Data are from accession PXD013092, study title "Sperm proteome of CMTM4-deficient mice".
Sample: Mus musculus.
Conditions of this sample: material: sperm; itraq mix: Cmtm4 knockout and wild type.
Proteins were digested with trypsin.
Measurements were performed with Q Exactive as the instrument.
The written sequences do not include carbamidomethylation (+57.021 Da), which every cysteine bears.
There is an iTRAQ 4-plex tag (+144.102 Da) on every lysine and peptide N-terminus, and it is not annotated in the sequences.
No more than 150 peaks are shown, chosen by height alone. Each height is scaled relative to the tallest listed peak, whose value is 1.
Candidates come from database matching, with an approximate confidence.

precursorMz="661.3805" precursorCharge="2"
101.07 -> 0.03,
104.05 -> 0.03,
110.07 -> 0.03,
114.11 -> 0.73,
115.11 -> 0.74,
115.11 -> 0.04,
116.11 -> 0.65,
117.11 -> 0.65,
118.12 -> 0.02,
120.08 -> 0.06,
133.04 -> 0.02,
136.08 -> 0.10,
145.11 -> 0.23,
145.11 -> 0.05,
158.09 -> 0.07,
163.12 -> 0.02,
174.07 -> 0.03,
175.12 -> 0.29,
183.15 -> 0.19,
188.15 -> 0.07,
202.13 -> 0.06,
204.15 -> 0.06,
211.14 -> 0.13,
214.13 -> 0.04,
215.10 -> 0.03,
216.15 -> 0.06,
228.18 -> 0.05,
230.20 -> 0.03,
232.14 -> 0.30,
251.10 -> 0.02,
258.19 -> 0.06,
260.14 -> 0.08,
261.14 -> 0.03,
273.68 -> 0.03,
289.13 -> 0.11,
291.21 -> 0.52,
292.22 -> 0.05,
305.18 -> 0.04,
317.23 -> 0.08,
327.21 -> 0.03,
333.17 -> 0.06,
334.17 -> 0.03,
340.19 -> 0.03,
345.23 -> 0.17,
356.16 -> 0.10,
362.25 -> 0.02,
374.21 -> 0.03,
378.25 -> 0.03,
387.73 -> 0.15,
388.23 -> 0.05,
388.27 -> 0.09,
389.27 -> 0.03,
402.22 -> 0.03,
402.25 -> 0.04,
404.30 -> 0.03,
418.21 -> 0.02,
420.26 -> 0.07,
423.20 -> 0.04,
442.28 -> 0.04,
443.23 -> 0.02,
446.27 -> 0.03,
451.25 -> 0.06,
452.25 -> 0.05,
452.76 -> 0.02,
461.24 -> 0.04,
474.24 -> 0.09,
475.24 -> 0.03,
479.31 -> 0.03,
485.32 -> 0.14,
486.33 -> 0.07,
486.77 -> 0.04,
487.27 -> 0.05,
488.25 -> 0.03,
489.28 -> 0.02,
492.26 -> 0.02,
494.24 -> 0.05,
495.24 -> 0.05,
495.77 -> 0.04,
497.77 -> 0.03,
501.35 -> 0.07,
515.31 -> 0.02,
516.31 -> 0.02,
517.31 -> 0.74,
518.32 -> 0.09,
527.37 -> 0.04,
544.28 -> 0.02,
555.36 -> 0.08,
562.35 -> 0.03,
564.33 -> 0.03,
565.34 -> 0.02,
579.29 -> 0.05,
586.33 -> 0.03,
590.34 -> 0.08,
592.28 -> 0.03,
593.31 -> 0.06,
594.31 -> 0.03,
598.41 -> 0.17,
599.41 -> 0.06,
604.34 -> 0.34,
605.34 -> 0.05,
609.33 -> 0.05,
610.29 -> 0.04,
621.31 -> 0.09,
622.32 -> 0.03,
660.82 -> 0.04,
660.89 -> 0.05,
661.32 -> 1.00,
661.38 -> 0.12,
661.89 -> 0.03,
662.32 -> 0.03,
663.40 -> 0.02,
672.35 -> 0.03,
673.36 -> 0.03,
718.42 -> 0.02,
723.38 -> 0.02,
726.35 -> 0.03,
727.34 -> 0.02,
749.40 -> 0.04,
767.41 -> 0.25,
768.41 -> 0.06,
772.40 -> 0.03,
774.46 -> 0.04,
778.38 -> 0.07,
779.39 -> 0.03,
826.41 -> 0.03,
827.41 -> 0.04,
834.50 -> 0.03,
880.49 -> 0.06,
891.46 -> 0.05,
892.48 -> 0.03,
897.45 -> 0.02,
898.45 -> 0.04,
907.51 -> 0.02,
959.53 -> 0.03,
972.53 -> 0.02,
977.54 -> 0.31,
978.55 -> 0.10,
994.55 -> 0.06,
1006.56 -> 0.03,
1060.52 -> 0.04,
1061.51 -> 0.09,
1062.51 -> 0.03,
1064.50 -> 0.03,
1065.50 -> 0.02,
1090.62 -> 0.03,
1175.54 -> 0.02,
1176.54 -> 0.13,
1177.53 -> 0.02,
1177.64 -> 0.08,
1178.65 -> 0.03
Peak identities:
* 291.21 = y1
* 420.26 = y2
* 517.31 = y3
* 604.34 = y4
* 767.41 = y5
* 880.49 = y6
* 977.54 = y7
* 489.28 = y7²⁺
* 1090.62 = y8
* 232.14 = b1
* 345.23 = b2
* 442.28 = b3
* 555.36 = b4
* 718.42 = b5
* 402.25 = y2-H2O
* 586.33 = y4-H2O
* 749.40 = y5-H2O
* 959.53 = y7-H2O
* 327.21 = b2-H2O
* 204.15 = a1
* 317.23 = a2
* 527.37 = a4
* 661.38 = precursor²⁺
* 183.15 = int. LP-CO
* 211.14 = int. LP
* 251.10 = int. YS
* 374.21 = int. PIY
* 461.24 = int. PIYS
* 136.08 = Y immonium
* 145.11 = cleaved tag
* 114.11 = tag reporter
* 115.11 = tag reporter
* 115.11 = tag reporter
* 116.11 = tag reporter
* 117.11 = tag reporter
* 118.12 = tag reporter 13C
* 292.22 = y1 13C
* 518.32 = y3 13C
* 605.34 = y4 13C
* 661.89 = precursor²⁺ 13C
* 768.41 = y5 13C
* 978.55 = y7 13C
What it could be:
#1 SLPIYSPEK (prob. 99%)
Mods: only the fixed ones | Elemental formula: C56[13C]6H100N12[15N]2O17 | Monoisotopic mass: 1320.7533 Da | Precursor error: -5.2 ppm | Matched intensity: 55% | Cleavages seen: 8 of 8 | Protein's organism: Mus musculus | Residues the ladder does not order: none